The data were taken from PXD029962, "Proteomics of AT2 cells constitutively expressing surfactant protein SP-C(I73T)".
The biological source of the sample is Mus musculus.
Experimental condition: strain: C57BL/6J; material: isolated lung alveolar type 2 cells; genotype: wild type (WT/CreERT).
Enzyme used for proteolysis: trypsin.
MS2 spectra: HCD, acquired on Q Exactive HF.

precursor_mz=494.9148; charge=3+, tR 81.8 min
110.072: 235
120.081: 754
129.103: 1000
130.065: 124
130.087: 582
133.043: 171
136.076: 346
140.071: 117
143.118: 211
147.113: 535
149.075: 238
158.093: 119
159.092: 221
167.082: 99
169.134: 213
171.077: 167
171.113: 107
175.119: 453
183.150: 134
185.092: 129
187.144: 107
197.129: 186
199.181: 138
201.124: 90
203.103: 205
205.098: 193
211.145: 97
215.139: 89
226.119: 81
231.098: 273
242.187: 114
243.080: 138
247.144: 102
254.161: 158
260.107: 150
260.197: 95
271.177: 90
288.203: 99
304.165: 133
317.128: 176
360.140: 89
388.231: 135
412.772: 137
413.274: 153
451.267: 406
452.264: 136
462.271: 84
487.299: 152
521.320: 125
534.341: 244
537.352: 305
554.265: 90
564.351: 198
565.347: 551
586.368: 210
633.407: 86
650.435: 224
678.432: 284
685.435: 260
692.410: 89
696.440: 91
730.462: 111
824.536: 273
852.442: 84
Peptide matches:
1. GTTEEIC(cam)QIYLR (confidence 90%)
PTMs: carbamidomethylation on C7 | Formula: C63H103N17O22S | Calculated mass: 1481.7184 Da | Precursor mass error: +2.8 ppm | Backbone bonds with an ion: 6 of 11 | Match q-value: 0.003 | Source protein: Eukaryotic translation initiation factor 3 subunit C (Eif3c, Q8R1B4) | Residues: 492-503 | Organism: Mus musculus | Neutral mass: 1481.723 Da
Identified fragments: 133.043 -> Imm-C(cam); 136.076 -> Imm-Y; 158.093 -> y1-NH3; 175.119 -> y1; 271.177 -> y2-NH3; 288.203 -> y2; 451.267 -> y3; 564.351 -> y4; 692.410 -> y5; 852.442 -> y6
Likely interfering peptide: FGVVVVGVGR, 2+, precursor 494.80. Ions: 205.098 -> b2; 304.165 -> b3; 388.231 -> y4; 487.299 -> y5; 586.368 -> y6; 685.435 -> y7